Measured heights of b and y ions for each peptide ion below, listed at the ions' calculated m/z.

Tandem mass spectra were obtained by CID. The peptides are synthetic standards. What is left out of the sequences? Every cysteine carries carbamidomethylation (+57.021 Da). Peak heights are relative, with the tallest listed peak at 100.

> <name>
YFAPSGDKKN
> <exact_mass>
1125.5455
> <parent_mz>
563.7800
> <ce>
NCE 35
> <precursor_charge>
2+
peak 261.156 5 y2
peak 311.139 78 b2
peak 373.196 17 y7++
peak 382.176 31 b3
peak 389.251 20 y3
peak 408.714 56 y8++
peak 433.706 3 b8++
peak 479.229 2 b4
peak 482.248 11 y9++
peak 497.753 9 b9++
peak 504.278 15 y4
peak 648.331 6 y6
peak 738.309 15 b7
peak 745.384 100 y7
peak 816.421 37 y8
peak 866.404 3 b8
peak 994.499 5 b9

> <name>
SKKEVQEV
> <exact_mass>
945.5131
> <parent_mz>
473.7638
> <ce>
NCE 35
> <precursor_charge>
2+
peak 216.134 26 b2
peak 247.129 10 y2
peak 286.674 2 b5++
peak 344.229 6 b3
peak 350.703 10 b6++
peak 366.200 2 y6++
peak 375.187 20 y3
peak 415.224 100 b7++
peak 430.248 14 y7++
peak 473.272 1 b4
peak 572.340 36 b5
peak 603.298 3 y5
peak 700.399 58 b6
peak 731.393 59 y6
peak 829.441 19 b7

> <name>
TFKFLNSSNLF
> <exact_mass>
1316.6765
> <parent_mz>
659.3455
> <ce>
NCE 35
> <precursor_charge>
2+
peak 249.123 7 b2
peak 279.170 7 y2
peak 376.211 2 b6++
peak 377.218 8 b3
peak 393.213 3 y3
peak 463.243 2 b8++
peak 480.245 6 y4
peak 520.264 13 b9++
peak 524.287 9 b4
peak 535.287 3 y9++
peak 567.277 47 y5
peak 576.806 100 b10++
peak 608.822 4 y10++
peak 637.371 65 b5
peak 681.320 18 y6
peak 751.414 20 b6
peak 794.404 5 y7
peak 838.446 9 b7
peak 925.478 7 b8
peak 941.473 20 y8
peak 1039.521 18 b9
peak 1069.568 15 y9
peak 1152.605 11 b10

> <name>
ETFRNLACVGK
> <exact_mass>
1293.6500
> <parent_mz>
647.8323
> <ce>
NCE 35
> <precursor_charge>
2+
peak 204.134 27 y2
peak 303.203 21 y3
peak 416.719 2 b7++
peak 459.253 4 y8++
peak 463.233 41 y4
peak 496.735 10 b8++
peak 532.787 2 y9++
peak 534.267 42 b4
peak 574.779 9 b10++
peak 583.311 51 y10++
peak 761.394 37 b6
peak 832.431 66 b7
peak 917.499 8 y8
peak 992.462 51 b8
peak 1064.567 17 y9
peak 1091.530 100 b9
peak 1148.552 54 b10

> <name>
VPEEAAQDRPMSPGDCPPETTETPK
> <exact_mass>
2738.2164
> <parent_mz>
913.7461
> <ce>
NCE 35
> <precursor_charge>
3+
peak 326.171 3 b3
peak 345.213 4 y3
peak 451.727 3 y8++
peak 455.214 6 b4
peak 498.741 9 b9++
peak 500.253 25 y9++
peak 526.251 7 b5
peak 575.304 4 y5
peak 580.269 7 y10++
peak 597.288 9 b6
peak 612.788 4 b11++
peak 656.304 13 b12++
peak 676.351 9 y6
peak 714.819 100 y13++
peak 725.346 7 b7
peak 733.341 3 b14++
peak 758.335 26 y14++
peak 790.854 91 b15++
peak 805.394 7 y7
peak 840.373 15 b8
peak 870.869 38 b16++
peak 872.382 26 y16++
peak 902.447 28 y8
peak 950.432 50 y17++
peak 967.922 1 b18++
peak 996.474 21 b9
peak 999.499 87 y9
peak 1007.946 50 y18++
peak 1032.443 6 b19++
peak 1071.975 44 y19++
peak 1082.967 4 b20++
peak 1107.494 81 y20++
peak 1133.491 4 b21++
peak 1143.012 78 y21++
peak 1159.530 82 y10
peak 1198.012 13 b22++
peak 1207.534 53 y22++
peak 1224.568 16 b11
peak 1248.536 13 b23++
peak 1272.055 69 y23++
peak 1274.557 4 y11
peak 1311.600 38 b12
peak 1320.581 16 y24++
peak 1331.578 6 y12
peak 1428.631 16 y13
peak 1515.663 4 y14
peak 1580.701 6 b15
peak 1740.732 9 b16

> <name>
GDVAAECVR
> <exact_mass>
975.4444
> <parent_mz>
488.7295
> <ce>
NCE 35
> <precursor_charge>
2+
peak 175.119 14 y1
peak 272.124 38 b3
peak 274.187 9 y2
peak 343.161 41 b4
peak 353.171 2 y6++
peak 402.705 45 y7++
peak 414.198 51 b5
peak 434.218 32 y3
peak 543.241 22 b6
peak 563.261 77 y4
peak 634.298 100 y5
peak 703.272 8 b7
peak 705.335 76 y6
peak 802.340 23 b8
peak 804.403 3 y7

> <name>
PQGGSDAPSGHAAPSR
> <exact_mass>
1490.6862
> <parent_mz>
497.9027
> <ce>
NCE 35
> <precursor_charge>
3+
peak 226.119 13 b2
peak 283.140 2 b3
peak 319.672 5 y6++
peak 348.183 2 y7++
peak 359.204 8 y3
peak 391.699 2 y8++
peak 427.194 1 b5
peak 430.241 11 y4
peak 440.225 15 y9++
peak 475.744 56 y10++
peak 501.278 4 y5
peak 531.734 7 b12++
peak 533.257 3 y11++
peak 542.221 21 b6
peak 567.252 3 b13++
peak 576.773 3 y12++
peak 605.284 6 y13++
peak 613.258 2 b7
peak 633.795 100 y14++
peak 638.337 2 y6
peak 659.295 1 b15++
peak 695.358 2 y7
peak 697.824 7 y15++
peak 782.390 2 y8
peak 854.364 1 b10
peak 879.443 7 y9

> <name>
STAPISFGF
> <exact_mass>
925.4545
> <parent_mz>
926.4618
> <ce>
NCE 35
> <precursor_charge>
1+
peak 357.177 1 b4
peak 457.208 5 y4
peak 470.261 7 b5
peak 557.293 6 b6
peak 667.345 100 y6
peak 704.361 24 b7
peak 738.382 23 y7
peak 761.383 6 b8

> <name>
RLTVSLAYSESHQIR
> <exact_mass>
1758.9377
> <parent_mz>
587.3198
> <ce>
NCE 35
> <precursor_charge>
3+
peak 175.119 4 y1
peak 235.658 1 b4++
peak 270.192 4 b2
peak 277.164 8 y4++
peak 288.203 11 y2
peak 320.680 14 y5++
peak 335.716 2 b6++
peak 371.240 8 b3
peak 385.201 6 y6++
peak 416.262 24 y3
peak 428.717 34 y7++
peak 452.766 6 b8++
peak 470.309 9 b4
peak 496.282 12 b9++
peak 510.249 31 y8++
peak 545.767 24 y9++
peak 553.320 37 y4
peak 557.341 20 b5
peak 560.803 9 b10++
peak 602.309 6 y10++
peak 604.320 8 b11++
peak 640.353 50 y5
peak 645.826 6 y11++
peak 670.425 45 b6
peak 672.849 13 b12++
peak 695.360 6 y12++
peak 736.878 38 b13++
peak 741.462 100 b7
peak 745.884 7 y13++
peak 769.395 35 y6
peak 793.420 31 b14++
peak 802.426 10 y14++
peak 856.427 58 y7
peak 904.525 24 b8
peak 991.557 7 b9
peak 1019.490 17 y8
peak 1090.528 4 y9
peak 1120.600 8 b10
peak 1207.632 5 b11

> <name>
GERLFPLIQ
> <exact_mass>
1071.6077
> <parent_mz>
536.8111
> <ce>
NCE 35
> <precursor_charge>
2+
peak 260.160 16 y2
peak 343.172 4 b3
peak 373.245 1 y3
peak 407.235 7 b7++
peak 443.779 4 y7++
peak 456.257 6 b4
peak 463.777 42 b8++
peak 470.297 74 y4
peak 508.300 16 y8++
peak 603.325 63 b5
peak 617.366 4 y5
peak 730.450 3 y6
peak 813.462 32 b7
peak 886.551 2 y7
peak 926.546 100 b8

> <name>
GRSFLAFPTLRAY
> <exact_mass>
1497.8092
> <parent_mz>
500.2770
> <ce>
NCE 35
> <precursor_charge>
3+
peak 316.679 5 b6++
peak 360.706 100 y6++
peak 390.214 95 b7++
peak 409.219 3 y3
peak 434.240 13 y7++
peak 438.740 6 b8++
peak 448.230 4 b4
peak 469.758 5 y8++
peak 489.264 3 b9++
peak 522.303 3 y4
peak 545.806 4 b10++
peak 561.314 3 b5
peak 599.835 2 y10++
peak 623.351 11 y5
peak 632.352 29 b6
peak 643.351 2 y11++
peak 659.375 5 b12++
peak 720.404 37 y6
peak 721.401 14 y12++
peak 779.420 47 b7
peak 867.472 2 y7

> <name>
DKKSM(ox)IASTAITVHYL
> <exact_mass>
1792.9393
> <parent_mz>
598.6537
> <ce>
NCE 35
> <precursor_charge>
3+
peak 186.616 2 b3++
peak 216.616 1 y3++
peak 230.132 4 b4++
peak 244.129 18 b2
peak 295.165 7 y2
peak 303.649 1 b5++
peak 316.674 2 y5++
peak 360.191 4 b6++
peak 372.224 7 b3
peak 373.216 11 y6++
peak 395.710 23 b7++
peak 408.734 5 y7++
peak 432.224 15 y3
peak 439.226 11 b8++
peak 459.256 7 b4
peak 489.750 17 b9++
peak 502.774 7 y9++
peak 525.268 45 b10++
peak 531.293 28 y4
peak 538.293 10 y10++
peak 581.810 100 b11++
peak 606.292 2 b5
peak 632.340 55 y5
peak 668.352 9 y12++
peak 681.869 5 b13++
peak 711.869 10 y13++
peak 719.376 32 b6
peak 745.424 56 y6
peak 750.398 43 b14++
peak 775.916 91 y14++
peak 790.413 10 b7
peak 816.461 27 y7
peak 831.930 51 b15++
peak 839.963 7 y15++
peak 877.445 5 b8
peak 917.509 9 y8
peak 1004.541 16 y9
peak 1049.530 4 b10
peak 1075.578 2 y10

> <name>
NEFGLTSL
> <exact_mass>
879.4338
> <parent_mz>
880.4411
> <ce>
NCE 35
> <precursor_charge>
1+
peak 320.182 4 y3
peak 391.161 21 b3
peak 433.266 5 y4
peak 448.183 21 b4
peak 490.287 17 y5
peak 561.267 90 b5
peak 637.356 100 y6
peak 662.314 100 b6
peak 749.346 68 b7
peak 766.398 6 y7

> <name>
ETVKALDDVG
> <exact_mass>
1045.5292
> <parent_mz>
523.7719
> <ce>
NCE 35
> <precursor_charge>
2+
peak 175.108 4 y2
peak 231.098 4 b2
peak 290.135 4 y3
peak 330.166 13 b3
peak 405.162 23 y4
peak 436.722 11 b8++
peak 458.261 11 b4
peak 459.251 3 y9++
peak 486.256 100 b9++
peak 589.283 6 y6
peak 642.382 23 b6
peak 717.378 9 y7
peak 757.409 6 b7
peak 816.446 6 y8
peak 872.436 39 b8